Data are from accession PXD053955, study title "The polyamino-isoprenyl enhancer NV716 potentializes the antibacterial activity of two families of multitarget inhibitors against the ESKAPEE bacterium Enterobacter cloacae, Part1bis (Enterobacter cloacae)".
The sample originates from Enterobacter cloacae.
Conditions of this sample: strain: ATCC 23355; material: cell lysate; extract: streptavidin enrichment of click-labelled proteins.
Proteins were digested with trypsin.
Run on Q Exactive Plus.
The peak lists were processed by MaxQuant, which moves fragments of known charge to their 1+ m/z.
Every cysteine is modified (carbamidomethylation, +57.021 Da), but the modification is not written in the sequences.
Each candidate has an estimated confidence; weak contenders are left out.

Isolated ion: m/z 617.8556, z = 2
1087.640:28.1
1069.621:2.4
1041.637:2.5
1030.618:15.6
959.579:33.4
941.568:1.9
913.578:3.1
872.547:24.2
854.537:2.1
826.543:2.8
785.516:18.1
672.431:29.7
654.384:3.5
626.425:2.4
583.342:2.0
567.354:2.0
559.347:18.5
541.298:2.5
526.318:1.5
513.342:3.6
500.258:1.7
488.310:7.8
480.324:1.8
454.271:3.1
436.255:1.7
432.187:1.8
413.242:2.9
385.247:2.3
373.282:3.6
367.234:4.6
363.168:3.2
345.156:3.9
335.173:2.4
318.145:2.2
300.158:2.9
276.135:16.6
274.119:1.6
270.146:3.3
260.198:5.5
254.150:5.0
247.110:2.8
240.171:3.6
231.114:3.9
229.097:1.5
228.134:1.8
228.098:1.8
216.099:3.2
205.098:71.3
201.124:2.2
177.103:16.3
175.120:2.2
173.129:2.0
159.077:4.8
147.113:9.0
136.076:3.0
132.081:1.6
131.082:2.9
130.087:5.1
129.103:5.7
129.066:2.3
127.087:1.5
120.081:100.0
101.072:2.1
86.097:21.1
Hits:
- FGASSLLAS(fo)LLK: 0.90
Share of listed intensity explained: 86%; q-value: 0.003; Observed mass: 1233.697 Da
Annotation:
ion	m/z
imm. L/I	86.10
internal-GA-CO	101.07
imm. F	120.08
internal-GA	129.07
y1-H2O+	129.10
y1-NH3+	130.09
internal-AS-CO	131.08
y1+	147.11
internal-AS	159.08
internal-SL-CO	173.13
a2+	177.10
internal-SL	201.12
b2+	205.10
internal-GAS	216.10
y2+	260.20
b3+	276.14
internal-LAS(fo)	300.16
a4+	335.17
b4-H2O+	345.16
b4+	363.17
y3+	373.28
internal-SLLA	385.25
internal-LLAS(fo)	413.24
b5-H2O+	432.19
y4+	488.31
y5+	559.35
y6+	672.43
y7+	785.52
y8-H2O+	854.54
y8+	872.55
y9-H2O+	941.57
y9+	959.58
y10+	1030.62
y11-H2O+	1069.62
y11+	1087.64